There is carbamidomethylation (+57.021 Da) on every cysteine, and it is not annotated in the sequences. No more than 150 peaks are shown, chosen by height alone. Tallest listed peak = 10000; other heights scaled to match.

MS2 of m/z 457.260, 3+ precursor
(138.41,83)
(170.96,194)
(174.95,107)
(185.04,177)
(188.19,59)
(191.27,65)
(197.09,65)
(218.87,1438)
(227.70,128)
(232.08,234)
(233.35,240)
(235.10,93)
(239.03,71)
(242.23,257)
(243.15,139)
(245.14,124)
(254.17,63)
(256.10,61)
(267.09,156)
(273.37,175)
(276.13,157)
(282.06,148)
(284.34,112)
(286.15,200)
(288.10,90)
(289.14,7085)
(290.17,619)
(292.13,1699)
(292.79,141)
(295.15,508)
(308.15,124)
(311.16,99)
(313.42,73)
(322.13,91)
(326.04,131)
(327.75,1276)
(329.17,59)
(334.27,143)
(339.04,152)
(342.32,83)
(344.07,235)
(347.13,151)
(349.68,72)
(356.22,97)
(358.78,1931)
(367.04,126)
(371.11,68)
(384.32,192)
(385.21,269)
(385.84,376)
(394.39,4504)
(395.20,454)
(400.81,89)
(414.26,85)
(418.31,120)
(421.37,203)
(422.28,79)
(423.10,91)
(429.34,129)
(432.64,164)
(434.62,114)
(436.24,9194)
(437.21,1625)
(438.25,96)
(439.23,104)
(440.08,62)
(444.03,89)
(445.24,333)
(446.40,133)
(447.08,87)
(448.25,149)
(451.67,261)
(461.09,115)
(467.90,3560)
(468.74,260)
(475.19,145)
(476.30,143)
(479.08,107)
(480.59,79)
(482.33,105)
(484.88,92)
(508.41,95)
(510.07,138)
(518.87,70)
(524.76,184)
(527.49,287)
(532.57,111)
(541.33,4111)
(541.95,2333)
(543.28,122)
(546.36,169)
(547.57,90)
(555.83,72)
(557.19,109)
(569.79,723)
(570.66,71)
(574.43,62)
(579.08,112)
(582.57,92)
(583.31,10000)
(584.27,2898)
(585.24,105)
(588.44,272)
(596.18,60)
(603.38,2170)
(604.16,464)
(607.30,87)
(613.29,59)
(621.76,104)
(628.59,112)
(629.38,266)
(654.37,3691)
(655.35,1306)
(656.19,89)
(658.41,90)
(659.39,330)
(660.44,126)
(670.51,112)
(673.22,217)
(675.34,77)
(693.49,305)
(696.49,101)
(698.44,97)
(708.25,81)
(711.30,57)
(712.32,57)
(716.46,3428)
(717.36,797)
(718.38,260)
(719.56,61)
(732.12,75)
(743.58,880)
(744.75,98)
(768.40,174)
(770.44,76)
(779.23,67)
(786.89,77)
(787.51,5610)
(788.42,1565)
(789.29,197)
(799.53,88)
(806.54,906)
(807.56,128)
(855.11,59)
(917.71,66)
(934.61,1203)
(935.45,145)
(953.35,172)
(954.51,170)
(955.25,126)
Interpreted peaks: y2 +GR 232.08; y3 +G 289.14; y4 +F 436.24; y4++ 218.87; y5 +F 583.31; y5++ 292.13; y6 +A 654.37; y6++ 327.75; b2 +KL 242.23; b5 +PTY 603.38; b6 +L 716.46; b6++ 358.78; b7 +A 787.51; b7++ 394.39; b8 +F 934.61; b8++ 467.90; b9++ +F 541.33; b10++ +G 569.79; b7-H2O++ 385.21; y4 isotope 437.21; y5 isotope 584.27; y6 isotope 655.35; b6 isotope 717.36; b7 isotope 788.42; b8 isotope 935.45
Proposed sequence: KLPTYLAFFGGR (99%)
Chemical formula: C67H100N16O15; Explained intensity: 77%; Bonds covered: 7 of 11; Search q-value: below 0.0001; Species: Cutibacterium granulosum; Neutral mass: 1368.758 Da; Residues the ladder does not order: K1-L2, P3-Y5, G11-R12

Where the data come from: Sample: Cutibacterium granulosum DSM 20700. Protease used: trypsin. Setup: Orbitrap Fusion Lumos, CID. The fragment scans are low resolution (about ±0.5 m/z).